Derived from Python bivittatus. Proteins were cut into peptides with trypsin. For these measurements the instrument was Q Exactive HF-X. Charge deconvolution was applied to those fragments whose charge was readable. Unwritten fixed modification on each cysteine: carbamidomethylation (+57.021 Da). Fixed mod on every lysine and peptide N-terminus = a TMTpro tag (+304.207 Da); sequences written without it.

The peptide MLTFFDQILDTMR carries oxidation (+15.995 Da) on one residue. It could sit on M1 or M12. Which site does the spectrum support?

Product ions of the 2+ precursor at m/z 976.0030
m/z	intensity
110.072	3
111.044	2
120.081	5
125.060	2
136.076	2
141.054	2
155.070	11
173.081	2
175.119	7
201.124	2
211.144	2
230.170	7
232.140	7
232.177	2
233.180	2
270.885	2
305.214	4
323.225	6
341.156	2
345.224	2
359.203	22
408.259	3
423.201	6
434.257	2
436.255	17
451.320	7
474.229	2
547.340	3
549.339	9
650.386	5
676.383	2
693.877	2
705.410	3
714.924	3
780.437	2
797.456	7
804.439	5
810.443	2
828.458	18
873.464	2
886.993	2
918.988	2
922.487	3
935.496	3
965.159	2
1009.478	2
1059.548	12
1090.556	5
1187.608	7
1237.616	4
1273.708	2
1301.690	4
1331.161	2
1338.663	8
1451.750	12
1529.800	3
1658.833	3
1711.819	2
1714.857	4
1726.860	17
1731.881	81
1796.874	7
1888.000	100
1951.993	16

The site of modification is M12; the peptide is MLTFFDQILDTM(ox)R. b1 at 436.255, b2 at 549.339 and b6 at 1059.548 will fit M12 but will not fit M1.

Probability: 0.99
Matched peaks: {"y3-CH4SO": 359.203, "y7-CH4SO": 828.458, "b1": 436.255, "y12-CH4SO": 1451.750, "b6": 1059.548, "b2": 549.339, "y11-CH4SO": 1338.663, "y1": 175.119, "b4": 797.456, "b7": 1187.608, "y3": 423.201, "imm. F": 120.081, "y9-CH4SO": 1090.556, "b3": 650.386, "y10-CH4SO": 1237.616, "tag ion": 305.214, "a1": 408.259, "y4-CH4SO": 474.229}